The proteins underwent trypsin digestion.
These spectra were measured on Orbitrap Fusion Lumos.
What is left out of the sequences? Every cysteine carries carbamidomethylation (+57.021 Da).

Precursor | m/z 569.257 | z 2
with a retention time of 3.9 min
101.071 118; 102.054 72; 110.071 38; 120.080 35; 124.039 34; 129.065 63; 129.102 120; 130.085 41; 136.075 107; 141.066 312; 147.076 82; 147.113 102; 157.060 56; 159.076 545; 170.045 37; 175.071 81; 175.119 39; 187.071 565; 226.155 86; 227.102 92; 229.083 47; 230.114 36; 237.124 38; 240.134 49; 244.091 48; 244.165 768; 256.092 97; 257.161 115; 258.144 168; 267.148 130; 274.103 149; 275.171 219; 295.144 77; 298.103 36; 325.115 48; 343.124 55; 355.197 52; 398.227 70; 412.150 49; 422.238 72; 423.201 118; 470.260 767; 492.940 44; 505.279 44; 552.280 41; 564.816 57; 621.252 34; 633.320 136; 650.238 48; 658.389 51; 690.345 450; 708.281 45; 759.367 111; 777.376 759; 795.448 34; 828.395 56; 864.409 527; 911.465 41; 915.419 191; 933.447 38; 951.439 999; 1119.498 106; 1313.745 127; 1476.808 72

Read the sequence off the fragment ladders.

Precursor neutral mass is 1136.499 Da (m/z 569.257, charge state 2+).

y fragments, read from the C-terminus, starting with one water and one proton (19.018):
y1 147.113: +128.095 = K
y2 244.165: +97.052 = P
y4 470.260: +226.095 = a gap consistent with E + P
y5 633.320: +163.060 = Y
y6 690.345: +57.025 = G
y7 777.376: +87.031 = S
y8 864.409: +87.033 = S
y9 951.439: +87.030 = S
Going from the last y ion to the whole peptide (MH+): 186.07 = a gap consistent with W, or A + D, or E + G

Beginning at a proton (1.007), read the b ions from the N-terminus:
b ion 187.071: +186.064 = a gap consistent with W, or A + D, or E + G
b ion 274.103: +87.032 = S

The steps fix [186.064]SSSGY[226.095]PK, where a mass stands for residues that they leave open.

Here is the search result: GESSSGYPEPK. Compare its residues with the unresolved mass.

Gap 186.064 -> GE (186.064)
Gap 226.095 -> PE (226.095)
The whole peptide comes to 1136.499 Da, against 1136.499 measured.

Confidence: 99%
Assignments: imm. E at 102.054 | y1-18 at 129.102 | y1-17 at 130.085 | imm. Y at 136.075 | internal SS-28 at 147.076 | y1 at 147.113 | internal SS-18 at 157.060 | a2 at 159.076 | internal SS at 175.071 | b2 at 187.071 | y2-18 at 226.155 | internal PE at 227.102 | y2 at 244.165 | b3-18 at 256.092 | b3 at 274.103 | b4-18 at 343.124 | y3-18 at 355.197 | y4 at 470.260 | y5 at 633.320 | b7-18 at 650.238 | y6 at 690.345 | y7-18 at 759.367 | y7 at 777.376 | y8 at 864.409 | y9 at 951.439